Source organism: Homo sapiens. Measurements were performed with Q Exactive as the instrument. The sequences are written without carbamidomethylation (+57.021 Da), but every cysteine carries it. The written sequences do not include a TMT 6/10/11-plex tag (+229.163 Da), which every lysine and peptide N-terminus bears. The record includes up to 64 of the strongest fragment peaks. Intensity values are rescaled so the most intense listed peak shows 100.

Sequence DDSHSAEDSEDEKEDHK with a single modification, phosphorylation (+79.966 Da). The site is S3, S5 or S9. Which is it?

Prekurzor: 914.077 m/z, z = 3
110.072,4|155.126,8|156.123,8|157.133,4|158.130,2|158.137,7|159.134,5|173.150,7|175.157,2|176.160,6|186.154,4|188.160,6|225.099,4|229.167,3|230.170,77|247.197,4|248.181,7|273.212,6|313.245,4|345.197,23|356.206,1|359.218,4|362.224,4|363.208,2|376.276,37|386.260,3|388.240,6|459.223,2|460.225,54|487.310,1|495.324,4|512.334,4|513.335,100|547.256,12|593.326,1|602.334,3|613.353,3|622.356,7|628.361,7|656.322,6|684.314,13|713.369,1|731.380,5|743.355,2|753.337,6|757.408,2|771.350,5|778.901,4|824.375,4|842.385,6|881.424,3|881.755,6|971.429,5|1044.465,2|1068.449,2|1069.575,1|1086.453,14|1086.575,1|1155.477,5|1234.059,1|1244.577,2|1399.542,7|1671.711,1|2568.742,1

S9 bears the modification, and the peptide is DDSHSAEDS(+79.97)EDEKEDHK. What is seen for b5 at 771.350, b6 at 842.385 and b8 at 1086.453 fits S9 and does not fit S5. b3 at 547.256, b4 at 684.314 and b8 at 1086.453 can be explained by S9 but not by S3.

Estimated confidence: 99%
Fragment matches: 110.072 -> immonium H, 225.099 -> internal SH, 230.170 -> intact tag, 345.197 -> b1, 376.276 -> y1, 460.225 -> b2, 487.310 -> internal EK, 495.324 -> y2-H2O, 513.335 -> y2, 547.256 -> b3, 602.334 -> internal DEK, 613.353 -> y6-H2O 2+, 622.356 -> y6 2+, 628.361 -> y3, 656.322 -> a4, 684.314 -> b4, 731.380 -> internal EDEK, 743.355 -> a5, 753.337 -> b5-H2O, 757.408 -> y4, 771.350 -> b5, 778.901 -> y9-H3PO4 2+, 824.375 -> b6-H2O, 842.385 -> b6, 881.424 -> parent-H3PO4 3+, 881.755 -> parent-H3PO4 3+ isotope, 971.429 -> b7, 1068.449 -> b8-H2O, 1086.453 -> b8, 1155.477 -> b9-H3PO4, 1399.542 -> b11-H3PO4